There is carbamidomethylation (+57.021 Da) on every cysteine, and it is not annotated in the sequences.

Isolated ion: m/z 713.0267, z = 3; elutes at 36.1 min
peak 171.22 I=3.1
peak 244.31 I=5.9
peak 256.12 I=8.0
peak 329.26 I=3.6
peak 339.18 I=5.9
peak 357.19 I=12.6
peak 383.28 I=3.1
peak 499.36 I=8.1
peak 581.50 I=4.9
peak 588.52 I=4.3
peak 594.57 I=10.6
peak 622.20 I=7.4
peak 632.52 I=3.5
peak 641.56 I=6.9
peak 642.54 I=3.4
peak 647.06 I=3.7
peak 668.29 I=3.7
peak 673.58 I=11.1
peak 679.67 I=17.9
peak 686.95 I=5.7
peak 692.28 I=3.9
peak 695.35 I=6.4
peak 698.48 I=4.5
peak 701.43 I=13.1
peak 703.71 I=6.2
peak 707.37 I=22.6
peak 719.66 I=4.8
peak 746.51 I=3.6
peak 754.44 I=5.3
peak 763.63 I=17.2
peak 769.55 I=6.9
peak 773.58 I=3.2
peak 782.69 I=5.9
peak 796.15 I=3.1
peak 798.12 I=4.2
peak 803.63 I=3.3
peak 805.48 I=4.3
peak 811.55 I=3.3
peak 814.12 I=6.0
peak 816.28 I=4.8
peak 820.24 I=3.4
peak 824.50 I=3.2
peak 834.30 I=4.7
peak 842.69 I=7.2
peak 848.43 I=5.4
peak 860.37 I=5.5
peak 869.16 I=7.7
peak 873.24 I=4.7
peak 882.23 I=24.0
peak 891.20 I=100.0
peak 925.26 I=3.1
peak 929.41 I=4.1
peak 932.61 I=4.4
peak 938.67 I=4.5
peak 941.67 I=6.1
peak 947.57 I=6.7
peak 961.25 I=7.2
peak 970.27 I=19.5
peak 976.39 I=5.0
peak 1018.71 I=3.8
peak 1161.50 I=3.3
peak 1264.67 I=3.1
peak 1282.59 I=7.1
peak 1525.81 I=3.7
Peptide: TPGTPGTPSYSRTPHTPGTPK
Probability correct: 99%
Modifications: none
Chemical formula: C93H145N27O31
Calculated monoisotopic mass: 2136.0600 Da
Share of listed intensity explained: 60%
Bonds covered: 10 of 20
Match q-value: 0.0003
From protein: Microtubule-associated protein (MAP2, A0A6J0SJ26)
Residues: 1737-1757
Residues the ladder does not order: P8-H15, P17-T19, P20-K21
Peaks accounted for:
171.22  a2
244.31  y2
256.12  b3
339.18  b4-H2O
357.19  b4
499.36  y5
594.57  y17 3+
673.58  y20-H2O 3+
679.67  y20 3+
707.37  p-H2O 3+
763.63  y14 2+
769.55  b15 2+
814.12  y15 2+
842.69  y16 2+
882.23  y17-H2O 2+
891.20  y17 2+
941.67  y18 2+
947.57  b19 2+
970.27  y19 2+
1018.71  y20 2+
1525.81  y14

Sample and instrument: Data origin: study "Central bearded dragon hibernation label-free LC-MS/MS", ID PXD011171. Sampled organism(s): Pogona vitticeps. Protein digestion was performed with trypsin. Mass spectrometer used: Orbitrap Fusion Lumos. Fragment masses are of low resolution, good to about 0.5 m/z.